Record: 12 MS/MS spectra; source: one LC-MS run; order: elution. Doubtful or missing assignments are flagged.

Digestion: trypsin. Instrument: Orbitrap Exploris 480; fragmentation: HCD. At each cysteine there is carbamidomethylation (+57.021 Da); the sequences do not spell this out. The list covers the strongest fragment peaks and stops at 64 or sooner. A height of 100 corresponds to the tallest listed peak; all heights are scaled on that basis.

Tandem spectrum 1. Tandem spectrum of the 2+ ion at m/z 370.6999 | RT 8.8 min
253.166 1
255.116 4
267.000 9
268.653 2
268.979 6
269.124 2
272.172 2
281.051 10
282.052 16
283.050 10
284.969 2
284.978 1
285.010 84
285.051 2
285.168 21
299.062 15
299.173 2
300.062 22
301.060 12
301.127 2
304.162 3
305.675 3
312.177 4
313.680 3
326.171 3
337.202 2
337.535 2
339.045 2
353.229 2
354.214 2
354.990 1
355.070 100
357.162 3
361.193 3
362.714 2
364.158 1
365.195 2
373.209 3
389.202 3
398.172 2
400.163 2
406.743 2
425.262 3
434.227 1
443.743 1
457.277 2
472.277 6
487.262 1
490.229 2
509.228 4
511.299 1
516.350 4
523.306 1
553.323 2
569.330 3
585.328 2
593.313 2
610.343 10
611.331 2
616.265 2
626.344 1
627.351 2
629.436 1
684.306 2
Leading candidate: NGVPPEK 55% / NGPVPEK 30%
Annotated peaks for the leading candidate: y5^2 285.168; y6^2 313.680; y3 373.209; y5 569.330; y6 626.344

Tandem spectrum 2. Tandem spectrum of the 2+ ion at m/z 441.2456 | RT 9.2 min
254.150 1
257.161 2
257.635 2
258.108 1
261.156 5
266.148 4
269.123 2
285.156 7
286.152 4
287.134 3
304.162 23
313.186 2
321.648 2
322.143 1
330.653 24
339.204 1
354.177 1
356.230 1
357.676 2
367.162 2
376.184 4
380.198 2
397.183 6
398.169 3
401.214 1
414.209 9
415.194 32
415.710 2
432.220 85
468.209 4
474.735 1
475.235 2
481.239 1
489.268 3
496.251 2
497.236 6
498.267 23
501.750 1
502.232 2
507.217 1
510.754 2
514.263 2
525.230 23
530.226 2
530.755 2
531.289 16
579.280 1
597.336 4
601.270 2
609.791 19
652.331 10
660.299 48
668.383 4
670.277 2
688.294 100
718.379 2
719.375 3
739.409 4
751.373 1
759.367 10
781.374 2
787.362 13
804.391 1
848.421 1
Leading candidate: unidentified

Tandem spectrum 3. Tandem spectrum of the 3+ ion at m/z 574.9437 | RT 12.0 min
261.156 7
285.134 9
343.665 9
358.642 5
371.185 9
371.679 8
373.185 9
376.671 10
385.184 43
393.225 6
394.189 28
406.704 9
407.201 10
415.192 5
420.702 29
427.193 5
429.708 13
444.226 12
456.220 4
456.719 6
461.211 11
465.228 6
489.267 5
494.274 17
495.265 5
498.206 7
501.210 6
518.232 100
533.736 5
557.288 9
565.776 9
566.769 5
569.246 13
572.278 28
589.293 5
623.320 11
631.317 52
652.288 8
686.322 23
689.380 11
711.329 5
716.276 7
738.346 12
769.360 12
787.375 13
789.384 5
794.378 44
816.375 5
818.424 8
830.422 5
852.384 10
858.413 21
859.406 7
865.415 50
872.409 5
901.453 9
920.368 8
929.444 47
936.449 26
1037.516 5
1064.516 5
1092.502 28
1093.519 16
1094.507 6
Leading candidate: DEVIGACIAGFEGAWK 40%
Annotated peaks: y4-NH3 444.226; y5-H2O 572.278; y7 794.378; b8 858.413; y8 865.415; b9 929.444

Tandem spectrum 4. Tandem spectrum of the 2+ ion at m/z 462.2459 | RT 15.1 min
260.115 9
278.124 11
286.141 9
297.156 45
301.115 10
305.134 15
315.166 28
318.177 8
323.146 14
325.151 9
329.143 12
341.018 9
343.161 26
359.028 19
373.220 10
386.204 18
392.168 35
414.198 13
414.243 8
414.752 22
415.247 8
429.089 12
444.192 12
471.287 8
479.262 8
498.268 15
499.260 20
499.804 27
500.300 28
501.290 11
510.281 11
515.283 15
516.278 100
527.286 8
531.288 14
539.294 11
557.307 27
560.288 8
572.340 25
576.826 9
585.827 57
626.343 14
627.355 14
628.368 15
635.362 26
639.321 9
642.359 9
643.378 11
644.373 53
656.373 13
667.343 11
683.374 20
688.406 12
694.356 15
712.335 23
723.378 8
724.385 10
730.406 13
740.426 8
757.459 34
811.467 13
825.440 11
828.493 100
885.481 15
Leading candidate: no confident match
Several fragments fit a peptide of similar m/z: IVGDGIAIKPTGNK, 3+, precursor 461.60. Ions: y3 318.177; y5 516.278; y6 644.373; y7 757.459; y8 828.493

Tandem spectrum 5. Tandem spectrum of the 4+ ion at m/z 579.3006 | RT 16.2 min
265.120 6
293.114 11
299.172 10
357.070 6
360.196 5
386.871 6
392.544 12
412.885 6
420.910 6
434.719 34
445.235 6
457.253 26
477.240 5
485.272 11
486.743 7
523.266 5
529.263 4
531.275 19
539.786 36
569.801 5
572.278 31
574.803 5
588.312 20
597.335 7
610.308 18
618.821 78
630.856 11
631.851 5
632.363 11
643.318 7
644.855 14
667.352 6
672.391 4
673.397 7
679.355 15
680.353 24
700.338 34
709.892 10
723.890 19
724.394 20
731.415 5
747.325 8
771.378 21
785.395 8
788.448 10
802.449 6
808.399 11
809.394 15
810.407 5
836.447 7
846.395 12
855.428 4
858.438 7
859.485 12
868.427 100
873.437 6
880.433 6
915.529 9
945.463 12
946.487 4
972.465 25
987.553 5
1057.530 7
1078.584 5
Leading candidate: no peptide assigned

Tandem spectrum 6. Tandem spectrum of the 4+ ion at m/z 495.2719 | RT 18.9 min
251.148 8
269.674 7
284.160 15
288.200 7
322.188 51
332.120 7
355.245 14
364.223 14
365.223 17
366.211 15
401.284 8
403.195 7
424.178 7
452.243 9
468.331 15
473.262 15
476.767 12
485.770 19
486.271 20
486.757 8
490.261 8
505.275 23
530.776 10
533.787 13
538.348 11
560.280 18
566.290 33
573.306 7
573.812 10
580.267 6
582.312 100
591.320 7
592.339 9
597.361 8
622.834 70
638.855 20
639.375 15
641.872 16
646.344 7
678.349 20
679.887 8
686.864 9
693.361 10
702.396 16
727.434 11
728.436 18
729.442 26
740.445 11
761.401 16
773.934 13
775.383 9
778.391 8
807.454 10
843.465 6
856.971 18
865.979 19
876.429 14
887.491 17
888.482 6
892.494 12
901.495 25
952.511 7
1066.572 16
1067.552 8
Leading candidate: unknown

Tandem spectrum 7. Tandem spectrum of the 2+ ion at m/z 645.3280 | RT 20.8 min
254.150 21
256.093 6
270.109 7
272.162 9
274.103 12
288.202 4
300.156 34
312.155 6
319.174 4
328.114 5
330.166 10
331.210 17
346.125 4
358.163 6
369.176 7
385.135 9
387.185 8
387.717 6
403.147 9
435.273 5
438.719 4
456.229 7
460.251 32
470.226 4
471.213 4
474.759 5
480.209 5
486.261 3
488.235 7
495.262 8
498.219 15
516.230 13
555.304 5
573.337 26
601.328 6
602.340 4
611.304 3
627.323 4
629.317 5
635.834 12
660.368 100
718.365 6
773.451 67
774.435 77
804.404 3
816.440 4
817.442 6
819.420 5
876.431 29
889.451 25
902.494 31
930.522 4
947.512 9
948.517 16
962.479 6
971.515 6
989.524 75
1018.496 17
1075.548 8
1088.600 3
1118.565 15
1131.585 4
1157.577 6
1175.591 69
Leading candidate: GTLEDPNQFIR 99%
Precursor error: +0.2 ppm; Cleavages seen: 6 of 10
Annotated peaks: b3-H2O 254.150; b3 272.162; y2 288.202; int LED 358.163; y6^2 387.717; y3 435.273; a5 488.235; b5-H2O 498.219; b5 516.230; y6 774.435; y7 889.451; y8 1018.496; y9 1131.585
Apparently also in the isolation window: IGESELSIEVGR, 2+, precursor 644.84. Ions: b3 300.156; y3 331.210; b4 387.185; y4 460.251; y5 573.337; b6 629.317; y6 660.368; y7 773.451; y8 902.494; y9 989.524; y10 1118.565; y11 1175.591

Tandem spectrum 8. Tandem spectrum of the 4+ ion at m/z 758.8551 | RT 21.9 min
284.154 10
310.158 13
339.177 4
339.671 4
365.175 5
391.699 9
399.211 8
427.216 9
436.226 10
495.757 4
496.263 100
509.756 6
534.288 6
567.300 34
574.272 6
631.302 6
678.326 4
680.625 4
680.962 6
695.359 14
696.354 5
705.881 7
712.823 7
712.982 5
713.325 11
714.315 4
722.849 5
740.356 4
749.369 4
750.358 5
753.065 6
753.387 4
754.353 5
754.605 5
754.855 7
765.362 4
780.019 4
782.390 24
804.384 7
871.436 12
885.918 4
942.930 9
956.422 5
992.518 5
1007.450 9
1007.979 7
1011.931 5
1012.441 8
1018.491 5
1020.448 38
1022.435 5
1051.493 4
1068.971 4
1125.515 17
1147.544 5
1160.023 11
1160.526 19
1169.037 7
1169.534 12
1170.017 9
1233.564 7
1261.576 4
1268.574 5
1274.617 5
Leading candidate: no peptide assigned

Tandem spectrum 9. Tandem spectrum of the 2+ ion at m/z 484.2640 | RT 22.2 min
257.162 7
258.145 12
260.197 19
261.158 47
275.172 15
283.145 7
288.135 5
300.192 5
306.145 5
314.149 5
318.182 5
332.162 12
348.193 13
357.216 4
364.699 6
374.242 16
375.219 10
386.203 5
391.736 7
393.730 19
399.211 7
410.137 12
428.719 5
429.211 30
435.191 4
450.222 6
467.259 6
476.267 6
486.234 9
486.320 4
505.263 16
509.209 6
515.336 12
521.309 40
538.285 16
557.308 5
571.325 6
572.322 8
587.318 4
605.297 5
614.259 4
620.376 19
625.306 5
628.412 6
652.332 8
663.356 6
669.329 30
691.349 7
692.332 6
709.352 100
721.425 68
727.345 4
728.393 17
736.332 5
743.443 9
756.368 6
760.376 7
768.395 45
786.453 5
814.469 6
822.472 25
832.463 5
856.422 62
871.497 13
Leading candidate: AFVEFLNK 98%
Precursor error: -4.2 ppm; Cleavages seen: 5 of 7
Annotated peaks: y2 261.158; b3 318.182; y3-NH3 357.216; y3 374.242; y6^2 375.219; b4-H2O 429.211; y4 521.309
Apparently also in the isolation window: IFGFTEQK, 2+, precursor 485.25. Ions: y2 275.172; y4 505.263; y5 652.332; y6 709.352; y7 856.422

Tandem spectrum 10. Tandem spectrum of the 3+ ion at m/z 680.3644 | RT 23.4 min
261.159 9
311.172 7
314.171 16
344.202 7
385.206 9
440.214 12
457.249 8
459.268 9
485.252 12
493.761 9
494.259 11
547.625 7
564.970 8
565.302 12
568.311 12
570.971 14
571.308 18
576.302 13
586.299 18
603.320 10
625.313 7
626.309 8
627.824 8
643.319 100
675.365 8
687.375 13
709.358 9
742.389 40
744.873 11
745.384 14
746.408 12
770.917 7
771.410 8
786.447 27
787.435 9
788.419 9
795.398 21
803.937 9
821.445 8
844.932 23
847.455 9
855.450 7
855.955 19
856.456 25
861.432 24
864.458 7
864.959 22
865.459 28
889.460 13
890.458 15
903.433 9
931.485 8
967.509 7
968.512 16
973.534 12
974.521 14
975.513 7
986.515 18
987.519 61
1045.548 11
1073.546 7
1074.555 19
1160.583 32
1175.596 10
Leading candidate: ELAIEFSRVTEAAALAGYK 40%
Annotated peaks: b3 314.171; b10-NH3^2 565.302; b13^2 709.358; y14^2 742.389; b14^2 744.873; b17-H2O^2 856.456; b17^2 865.459; y17-NH3^2 890.458; b9 1045.548

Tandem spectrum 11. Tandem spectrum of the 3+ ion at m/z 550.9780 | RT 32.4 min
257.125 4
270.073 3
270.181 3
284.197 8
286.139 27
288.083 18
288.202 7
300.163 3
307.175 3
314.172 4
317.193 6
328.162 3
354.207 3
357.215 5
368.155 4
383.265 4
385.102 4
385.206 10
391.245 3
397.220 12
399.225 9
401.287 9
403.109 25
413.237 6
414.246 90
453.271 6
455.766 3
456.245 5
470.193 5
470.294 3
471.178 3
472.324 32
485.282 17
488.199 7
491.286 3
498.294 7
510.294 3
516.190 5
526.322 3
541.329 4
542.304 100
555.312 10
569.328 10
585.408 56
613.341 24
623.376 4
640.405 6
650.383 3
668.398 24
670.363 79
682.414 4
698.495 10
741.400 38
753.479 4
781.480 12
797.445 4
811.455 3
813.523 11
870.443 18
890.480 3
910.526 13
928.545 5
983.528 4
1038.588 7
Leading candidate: VGEVLGLLEAGAGAPAAR 90%
Precursor error: +1.3 ppm; Cleavages seen: 13 of 17
Annotated peaks: int AGAG 257.125; int VLG 270.181; int LGL 284.197; b3 286.139; y3-NH3 300.163; y7^2 307.175; int LEA 314.172; y3 317.193; a4 357.215; int VLGL 383.265; b4 385.206; y4-NH3 397.220; int GEVL 399.225; int GLLE 413.237; y4 414.246; a5 470.294; y5 485.282; b5 498.294; y6 542.304; b6 555.312; y7 613.341; a7 640.405; b7-H2O 650.383; b7 668.398; y8 670.363; y9 741.400; b8 781.480; y10 870.443; b9 910.526; y11 983.528; b11 1038.588
Apparently also in the isolation window: DGDDILALIR, 2+, precursor 550.80. Ions: b3 288.083; y2 288.202; y3 401.287; b4 403.109; y4 472.324; b5 516.190; y5 585.408; y6 698.495; y7 813.523; y8 928.545

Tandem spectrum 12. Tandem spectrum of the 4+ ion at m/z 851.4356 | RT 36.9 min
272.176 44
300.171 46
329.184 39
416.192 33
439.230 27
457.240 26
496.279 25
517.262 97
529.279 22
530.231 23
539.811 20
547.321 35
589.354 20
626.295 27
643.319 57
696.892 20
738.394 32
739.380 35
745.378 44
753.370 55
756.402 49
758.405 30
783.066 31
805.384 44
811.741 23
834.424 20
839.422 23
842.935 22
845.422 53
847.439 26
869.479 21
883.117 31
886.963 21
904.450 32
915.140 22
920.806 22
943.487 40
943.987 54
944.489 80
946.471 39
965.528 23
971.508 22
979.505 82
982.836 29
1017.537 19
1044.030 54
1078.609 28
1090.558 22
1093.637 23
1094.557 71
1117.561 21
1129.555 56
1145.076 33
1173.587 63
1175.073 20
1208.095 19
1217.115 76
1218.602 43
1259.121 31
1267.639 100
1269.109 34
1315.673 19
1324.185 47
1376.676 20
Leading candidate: IEPGEIEVRLMEHPAVSEAVVLAQGDSQDKR 45%
Annotated peaks: y4-NH3 529.279; y14^2 758.405; y7 805.384; b15-NH3^2 842.935; y17^2 886.963; b17^2 944.489; y10 1117.561